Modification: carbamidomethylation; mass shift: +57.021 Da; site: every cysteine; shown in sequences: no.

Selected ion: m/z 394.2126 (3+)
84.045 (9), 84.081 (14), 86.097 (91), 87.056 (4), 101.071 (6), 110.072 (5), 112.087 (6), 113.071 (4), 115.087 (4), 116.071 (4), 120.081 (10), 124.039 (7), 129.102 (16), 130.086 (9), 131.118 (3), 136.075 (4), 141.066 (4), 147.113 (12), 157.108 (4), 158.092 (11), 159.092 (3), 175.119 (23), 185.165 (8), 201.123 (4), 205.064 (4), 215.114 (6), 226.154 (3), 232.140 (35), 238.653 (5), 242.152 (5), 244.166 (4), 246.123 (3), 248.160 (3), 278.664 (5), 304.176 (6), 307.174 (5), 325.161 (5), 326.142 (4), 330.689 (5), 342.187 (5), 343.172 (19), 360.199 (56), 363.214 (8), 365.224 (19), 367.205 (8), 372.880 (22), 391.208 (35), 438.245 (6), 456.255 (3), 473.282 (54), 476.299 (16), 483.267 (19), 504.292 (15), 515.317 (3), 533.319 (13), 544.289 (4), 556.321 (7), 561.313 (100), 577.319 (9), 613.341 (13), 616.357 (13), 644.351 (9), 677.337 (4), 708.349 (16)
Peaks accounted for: {"y1": 175.12, "y2": 232.14, "y3": 360.20, "y4": 473.28, "y6": 677.34, "b2": 304.18, "b3": 391.21, "b4": 504.29, "b5": 561.31, "b6": 708.35, "y1-H2O": 157.11, "y1-NH3": 158.09, "y2-NH3": 215.11, "y3-H2O": 342.19, "y3-NH3": 343.17, "y4-NH3": 456.26, "y5-CH4SO": 556.32, "y6-CH4SO": 613.34, "b5-NH3": 544.29, "b6-CH4SO": 644.35, "a3": 363.21, "a4": 476.30, "a5": 533.32, "precursor-CH4SO(3+)": 372.88, "int. SL": 201.12, "int. GM[Oxidation]": 205.06, "int. LQ": 242.15, "immonium Q-NH3": 84.05, "immonium L/I": 86.10, "immonium Q": 101.07, "immonium R-NH3": 112.09, "immonium F": 120.08}
Proposed sequence: RFSLGM[Oxidation]LQGR - high
Modifications: oxidation on M6
Formula: C50H85N17O14S
Intensity explained: 74%
Cleavages seen: 8 of 9
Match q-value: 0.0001
Observed mass: 1179.616 Da

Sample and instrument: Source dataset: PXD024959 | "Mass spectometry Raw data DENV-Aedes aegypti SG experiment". The study's record names Aedes aegypti and Dengue virus. Digestion: trypsin.